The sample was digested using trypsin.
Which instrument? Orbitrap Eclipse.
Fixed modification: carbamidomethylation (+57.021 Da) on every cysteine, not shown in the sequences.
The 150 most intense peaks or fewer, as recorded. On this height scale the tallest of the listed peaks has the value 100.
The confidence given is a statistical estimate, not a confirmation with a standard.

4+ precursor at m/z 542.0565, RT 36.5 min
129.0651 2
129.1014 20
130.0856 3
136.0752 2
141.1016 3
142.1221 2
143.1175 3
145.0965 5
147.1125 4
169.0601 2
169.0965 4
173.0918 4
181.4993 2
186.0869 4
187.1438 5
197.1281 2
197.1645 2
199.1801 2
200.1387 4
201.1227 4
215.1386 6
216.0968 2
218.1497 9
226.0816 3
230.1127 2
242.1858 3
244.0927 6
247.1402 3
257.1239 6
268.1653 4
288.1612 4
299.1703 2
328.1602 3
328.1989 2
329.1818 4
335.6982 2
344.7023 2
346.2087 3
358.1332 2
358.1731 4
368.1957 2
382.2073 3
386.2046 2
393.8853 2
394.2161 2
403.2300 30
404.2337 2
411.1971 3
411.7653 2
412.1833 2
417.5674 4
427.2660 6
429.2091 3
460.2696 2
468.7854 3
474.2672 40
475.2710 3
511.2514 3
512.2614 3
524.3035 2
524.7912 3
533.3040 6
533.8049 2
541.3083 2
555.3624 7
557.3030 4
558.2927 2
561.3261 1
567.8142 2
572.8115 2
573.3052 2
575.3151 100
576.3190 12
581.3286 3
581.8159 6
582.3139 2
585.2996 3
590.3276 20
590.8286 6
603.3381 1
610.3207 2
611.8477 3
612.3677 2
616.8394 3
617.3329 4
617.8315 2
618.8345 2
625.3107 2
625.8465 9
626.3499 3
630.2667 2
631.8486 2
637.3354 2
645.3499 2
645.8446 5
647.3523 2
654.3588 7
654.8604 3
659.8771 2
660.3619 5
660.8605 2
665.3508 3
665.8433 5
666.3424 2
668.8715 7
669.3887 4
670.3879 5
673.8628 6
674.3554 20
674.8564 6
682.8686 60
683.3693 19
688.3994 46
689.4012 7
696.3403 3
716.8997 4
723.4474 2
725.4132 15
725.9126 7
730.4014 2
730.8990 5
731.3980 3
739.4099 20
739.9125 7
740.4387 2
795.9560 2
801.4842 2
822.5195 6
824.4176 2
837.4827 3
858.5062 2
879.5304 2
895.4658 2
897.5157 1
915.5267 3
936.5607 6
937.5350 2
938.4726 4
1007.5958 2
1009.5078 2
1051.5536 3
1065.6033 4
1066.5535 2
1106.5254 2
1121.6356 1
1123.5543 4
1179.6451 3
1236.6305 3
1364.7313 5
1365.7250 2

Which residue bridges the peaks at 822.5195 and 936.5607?
Here the gap is 114.0412, a match for asparagine (N) with its residue mass of 114.0429.

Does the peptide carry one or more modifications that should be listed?
Nope.

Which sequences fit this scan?
KLGGAKPAVNENAGGIITAGQAK, probability 0.99

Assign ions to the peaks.
- 129.0651: int. GA
- 129.1014: y1-H2O
- 130.0856: y1-NH3
- 141.1016: b3-H2O²⁺
- 145.0965: int. TA-CO
- 147.1125: y1
- 169.0965: int. PA
- 173.0918: int. TA
- 186.0869: int. NA
- 187.1438: int. IT-CO
- 197.1281: int. IT-H2O
- 200.1387: y2-H2O
- 201.1227: y2-NH3
- 215.1386: int. IT
- 216.0968: int. NE-CO
- 218.1497: y2
- 226.0816: int. NE-H2O
- 230.1127: int. TAG
- 242.1858: b2
- 244.0927: int. NE
- 257.1239: int. AGQ
- 268.1653: int. PAV
- 288.1612: y6²⁺
- 299.1703: int. LGGA
- 328.1602: int. AGQA
- 328.1989: y3-H2O
- 329.1818: y3-NH3
- 335.6982: y7-H2O²⁺
- 344.7023: y7²⁺
- 346.2087: y3
- 358.1332: int. NEN
- 358.1731: int. TAGQ
- 382.2073: int. PAVN
- 386.2046: y4-NH3
- 393.8853: b12³⁺
- 394.2161: b12³⁺ iso1
- 403.2300: y4
- 404.2337: y4 iso1
- 411.7653: b9²⁺
- 417.5674: b13³⁺
- 427.2660: b5
- 460.2696: b10-NH3²⁺
- 468.7854: b10²⁺
- 474.2672: y5
- 475.2710: y5 iso1
- 511.2514: int. PAVNE
- 524.3035: b11-H2O²⁺
- 524.7912: b11-NH3²⁺
- 533.3040: b11²⁺
- 533.8049: b11²⁺ iso1
- 555.3624: b6
- 557.3030: y6-H2O
- 558.2927: y6-NH3
- 575.3151: y6
- 576.3190: y6 iso1
- 581.3286: b12-H2O²⁺
- 581.8159: b12-NH3²⁺
- 582.3139: b12-NH3²⁺ iso1
- 590.3276: b12²⁺
- 590.8286: b12²⁺ iso1
- 616.8394: b13-H2O²⁺
- 617.3329: b13-NH3²⁺
- 617.8315: b13-NH3²⁺ iso1
- 625.8465: b13²⁺
- 626.3499: b13²⁺ iso1
- 645.3499: b14-H2O²⁺
- 645.8446: b14-NH3²⁺
- 654.3588: b14²⁺
- 654.8604: b14²⁺ iso1
- 670.3879: y7-H2O
- 673.8628: b15-H2O²⁺
- 674.3554: b15-NH3²⁺
- 674.8564: b15-NH3²⁺ iso1
- 682.8686: b15²⁺
- 683.3693: b15²⁺ iso1
- 688.3994: y7
- 689.4012: y7 iso1
- 723.4474: b8
- 730.4014: b16-H2O²⁺
- 730.8990: b16-NH3²⁺
- 731.3980: b16-NH3²⁺ iso1
- 739.4099: b16²⁺
- 739.9125: b16²⁺ iso1
- 795.9560: b17²⁺
- 801.4842: y8
- 822.5195: b9
- 858.5062: y9
- 897.5157: y10-H2O
- 915.5267: y10
- 936.5607: b10
- 1065.6033: b11
- 1179.6451: b12
- 1364.7313: b15
- 1365.7250: b15 iso1